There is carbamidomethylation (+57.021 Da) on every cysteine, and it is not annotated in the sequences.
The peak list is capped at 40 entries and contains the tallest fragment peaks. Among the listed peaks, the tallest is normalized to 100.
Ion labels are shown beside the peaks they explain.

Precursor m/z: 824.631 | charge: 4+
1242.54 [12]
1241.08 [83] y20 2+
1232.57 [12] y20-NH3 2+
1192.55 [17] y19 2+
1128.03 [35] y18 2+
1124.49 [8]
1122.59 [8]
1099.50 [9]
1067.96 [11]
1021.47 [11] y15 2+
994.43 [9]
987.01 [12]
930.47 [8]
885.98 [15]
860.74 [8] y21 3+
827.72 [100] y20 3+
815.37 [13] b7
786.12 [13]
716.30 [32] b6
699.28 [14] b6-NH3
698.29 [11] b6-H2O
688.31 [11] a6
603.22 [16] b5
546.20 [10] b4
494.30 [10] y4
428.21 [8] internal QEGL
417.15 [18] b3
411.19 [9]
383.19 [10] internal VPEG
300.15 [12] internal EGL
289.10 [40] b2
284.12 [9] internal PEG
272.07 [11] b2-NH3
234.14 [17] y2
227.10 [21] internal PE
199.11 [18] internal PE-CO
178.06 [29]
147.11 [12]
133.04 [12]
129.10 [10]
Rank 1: CQQEGLVPEGGVEEERDHWQQFYFLSK
Probability correct: 0.90
Molecular formula: C146H211N39O47S; Bond coverage: 11 of 26; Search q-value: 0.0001; Taxon: Homo sapiens; Observed mass: 3294.495 Da

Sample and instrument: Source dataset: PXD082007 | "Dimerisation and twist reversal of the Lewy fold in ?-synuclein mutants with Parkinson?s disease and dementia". Taxonomy: Homo sapiens. Digestion protease: trypsin. Which fragmentation method? HCD.